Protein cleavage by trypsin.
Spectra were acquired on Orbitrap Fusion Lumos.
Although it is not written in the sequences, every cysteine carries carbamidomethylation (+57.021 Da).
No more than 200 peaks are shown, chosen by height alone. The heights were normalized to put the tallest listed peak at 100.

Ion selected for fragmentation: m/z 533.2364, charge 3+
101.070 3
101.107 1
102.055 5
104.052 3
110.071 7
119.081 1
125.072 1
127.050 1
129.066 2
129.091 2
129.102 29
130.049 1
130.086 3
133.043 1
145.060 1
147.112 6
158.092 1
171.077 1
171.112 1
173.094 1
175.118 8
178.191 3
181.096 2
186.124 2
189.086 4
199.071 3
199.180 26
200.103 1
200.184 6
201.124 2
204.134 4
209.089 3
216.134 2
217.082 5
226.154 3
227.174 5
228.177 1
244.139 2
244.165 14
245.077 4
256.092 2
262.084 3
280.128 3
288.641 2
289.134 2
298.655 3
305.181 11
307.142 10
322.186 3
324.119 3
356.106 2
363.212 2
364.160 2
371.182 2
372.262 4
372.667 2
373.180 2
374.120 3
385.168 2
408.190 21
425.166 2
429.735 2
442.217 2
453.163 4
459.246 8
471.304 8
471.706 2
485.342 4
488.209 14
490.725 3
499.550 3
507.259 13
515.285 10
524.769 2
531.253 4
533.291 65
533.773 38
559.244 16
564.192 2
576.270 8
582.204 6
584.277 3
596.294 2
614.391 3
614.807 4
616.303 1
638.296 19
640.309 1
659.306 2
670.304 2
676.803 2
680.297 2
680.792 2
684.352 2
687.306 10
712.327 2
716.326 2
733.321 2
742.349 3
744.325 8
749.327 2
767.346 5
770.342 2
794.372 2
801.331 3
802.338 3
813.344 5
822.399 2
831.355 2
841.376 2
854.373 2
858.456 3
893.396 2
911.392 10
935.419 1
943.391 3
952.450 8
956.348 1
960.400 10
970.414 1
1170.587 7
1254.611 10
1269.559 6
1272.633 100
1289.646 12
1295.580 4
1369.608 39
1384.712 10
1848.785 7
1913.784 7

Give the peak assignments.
{"129.10": "y1-H2O", "408.19": "y3", "638.30": "y5", "559.24": "b5", "488.21": "b4", "507.26": "y4", "960.40": "b9", "307.14": "y2", "687.31": "b6", "911.39": "y8", "744.33": "b7", "147.11": "y1", "102.06": "E immonium", "767.35": "y6", "813.34": "b8-H2O", "531.25": "a5", "104.05": "M immonium", "280.13": "b5 2+", "101.07": "Q immonium", "130.09": "y1-NH3", "749.33": "y6-H2O", "659.31": "a6", "716.33": "a7", "289.13": "y2-H2O", "831.36": "b8", "854.37": "y7", "244.14": "b2", "373.18": "b3", "372.67": "b7 2+", "133.04": "C(cam) immonium", "101.11": "K immonium"}

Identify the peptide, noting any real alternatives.
* SREDAQGSEMVTCK (confidence 99%)

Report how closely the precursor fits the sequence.
Using the theoretical m/z of 533.2363, one obtains an error of +0.1 ppm.